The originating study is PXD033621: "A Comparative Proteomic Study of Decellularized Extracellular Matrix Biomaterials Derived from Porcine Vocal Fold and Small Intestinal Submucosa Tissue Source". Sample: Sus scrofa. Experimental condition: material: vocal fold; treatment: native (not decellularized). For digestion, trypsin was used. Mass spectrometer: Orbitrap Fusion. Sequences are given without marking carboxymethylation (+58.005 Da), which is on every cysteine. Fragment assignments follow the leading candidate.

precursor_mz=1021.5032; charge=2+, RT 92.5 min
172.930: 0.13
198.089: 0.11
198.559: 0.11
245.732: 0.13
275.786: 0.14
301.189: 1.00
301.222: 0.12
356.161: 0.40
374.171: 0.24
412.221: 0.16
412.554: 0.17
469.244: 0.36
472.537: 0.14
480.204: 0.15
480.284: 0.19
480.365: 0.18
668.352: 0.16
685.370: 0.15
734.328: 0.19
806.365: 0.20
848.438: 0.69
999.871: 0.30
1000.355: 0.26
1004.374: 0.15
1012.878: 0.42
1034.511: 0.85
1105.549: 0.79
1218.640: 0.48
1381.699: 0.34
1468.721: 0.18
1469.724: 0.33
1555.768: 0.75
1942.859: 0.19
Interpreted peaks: 301.189: y3, 1034.511: y8, 1105.549: y9, 1555.768: y13, 848.438: y7, 1218.640: y10, 356.161: b4-H2O, 469.244: b5-H2O, 1381.699: y11, 374.171: b4, 806.365: b8-H2O, 1468.721: y12, 412.221: y4-NH3, 668.352: y6-NH3, 685.370: y6
First choice: ASQSISSYLAWYQQQPGK
Conf.: 99%
Alternative assignments: nothing close
Mods: none
Formula: C92H136N24O29
Precursor error: +0.7 ppm
Bond coverage: 10 of 17
Observed mass: 2040.992 Da